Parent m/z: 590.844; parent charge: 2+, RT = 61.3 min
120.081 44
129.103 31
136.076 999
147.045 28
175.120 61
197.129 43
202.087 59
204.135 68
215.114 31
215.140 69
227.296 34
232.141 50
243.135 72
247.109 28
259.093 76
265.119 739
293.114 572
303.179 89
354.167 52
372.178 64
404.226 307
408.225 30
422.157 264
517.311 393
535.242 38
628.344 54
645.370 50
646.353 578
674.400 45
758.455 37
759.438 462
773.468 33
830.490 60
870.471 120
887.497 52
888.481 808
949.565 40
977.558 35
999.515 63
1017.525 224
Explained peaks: no assignments
Assignment: no reliable match

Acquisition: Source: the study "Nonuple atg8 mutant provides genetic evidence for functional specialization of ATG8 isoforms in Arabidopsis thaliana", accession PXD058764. Organism: Arabidopsis thaliana. Conditions of this sample: strain: Col-0; material: seedlings, 7-day-old; extract: streptavidin pull-down of biotinylated proteins, on-bead trypsin digest. Protease used: trypsin. MS/MS on Orbitrap Exploris 480, fragmentation by HCD.